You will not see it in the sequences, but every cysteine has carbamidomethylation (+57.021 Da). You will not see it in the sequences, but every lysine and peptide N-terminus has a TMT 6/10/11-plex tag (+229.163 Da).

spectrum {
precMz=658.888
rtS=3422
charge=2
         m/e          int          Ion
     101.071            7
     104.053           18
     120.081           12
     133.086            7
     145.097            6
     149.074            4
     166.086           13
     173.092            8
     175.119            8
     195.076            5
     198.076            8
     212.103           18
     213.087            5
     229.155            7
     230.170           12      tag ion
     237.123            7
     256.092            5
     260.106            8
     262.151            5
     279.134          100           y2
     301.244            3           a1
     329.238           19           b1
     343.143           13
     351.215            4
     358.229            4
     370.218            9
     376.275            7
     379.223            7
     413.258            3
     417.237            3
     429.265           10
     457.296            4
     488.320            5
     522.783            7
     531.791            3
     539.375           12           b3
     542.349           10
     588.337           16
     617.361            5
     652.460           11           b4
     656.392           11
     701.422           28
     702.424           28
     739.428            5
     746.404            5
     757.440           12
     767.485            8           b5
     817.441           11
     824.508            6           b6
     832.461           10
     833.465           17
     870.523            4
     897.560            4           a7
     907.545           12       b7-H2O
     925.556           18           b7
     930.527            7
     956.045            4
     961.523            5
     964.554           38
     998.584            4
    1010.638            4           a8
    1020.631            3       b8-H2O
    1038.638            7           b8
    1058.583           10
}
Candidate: VPLIDGTLPY (secure, 99%)
Modified residues: only the fixed ones
Calculated monoisotopic mass: 1315.7590 Da
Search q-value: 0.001
Peptide ends: one end was not made by the enzyme
Stretches of unproven order: P2-L3, P9-Y10

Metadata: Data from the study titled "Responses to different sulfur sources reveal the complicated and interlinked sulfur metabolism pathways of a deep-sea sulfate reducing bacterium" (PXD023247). The sample was obtained from Oceanidesulfovibrio marinus. Recorded for this sample: run type: fraction series; strain: CS1; material: cells. Digestion: trypsin. Precursors were fragmented using HCD; instrument: Q Exactive Plus.